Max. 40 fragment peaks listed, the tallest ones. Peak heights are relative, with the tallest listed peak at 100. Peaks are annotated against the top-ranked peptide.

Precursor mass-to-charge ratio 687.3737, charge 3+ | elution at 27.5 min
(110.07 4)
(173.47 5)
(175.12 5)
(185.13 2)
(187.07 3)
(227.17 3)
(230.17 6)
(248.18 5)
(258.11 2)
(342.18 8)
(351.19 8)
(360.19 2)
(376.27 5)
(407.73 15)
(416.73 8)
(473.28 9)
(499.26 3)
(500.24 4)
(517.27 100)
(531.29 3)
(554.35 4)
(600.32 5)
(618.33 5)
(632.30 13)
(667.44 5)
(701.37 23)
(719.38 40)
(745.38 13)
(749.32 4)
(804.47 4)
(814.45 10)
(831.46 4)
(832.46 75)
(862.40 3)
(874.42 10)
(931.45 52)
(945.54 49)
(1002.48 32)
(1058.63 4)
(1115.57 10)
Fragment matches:
ion	m/z
y1 +R	175.12
y5	517.27
y6 +D	632.30
y7 +I	745.38
y8 +E	874.42
y9 +G	931.45
y10 +A	1002.48
y11 +L	1115.57
b3 +(tmt)-EAT	531.29
b4 +S	618.33
b5 +T	719.38
b6 +L	832.46
b7 +L	945.54
b8 +L	1058.63
y5-H2O	499.26
y5-NH3	500.24
b4-H2O	600.32
b5-H2O	701.37
b6-H2O	814.45
a6	804.47
int. LA	185.13
int. GE	187.07
int. LL	227.17
int. AGE	258.11
tag ion	230.17
Peptide: (tmt)-EATSTLLLAGEIDPSASR (99%)
Chemical formula: C85[13C]4H151N22[15N]O32
Monoisotopic mass: 2059.1000 Da
Precursor mass error: -0.4 ppm
Matched intensity: 84%
Cleavages seen: 12 of 17
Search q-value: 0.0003
Source protein: Uncharacterized protein (CTHT_0069290, G0SHA3)
Protein's organism: Chaetomium thermophilum
Neutral mass: 2059.099 Da
Order not shown by the fragments: E1-T3, P14-S17

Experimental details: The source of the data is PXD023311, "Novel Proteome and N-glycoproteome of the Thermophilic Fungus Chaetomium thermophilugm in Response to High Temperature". The sample originates from Thermochaetoides thermophila. Recorded for this sample: strain: CGMCC 3.17990; material: mycelium; medium: CCM medium; time: 3 days growth; temperature: 30, 50 and 55 °C mixed in one TMT set; fraction: 12. Protease for the digest: trypsin. Peptides were fragmented with HCD and the spectra were recorded on Q Exactive Plus.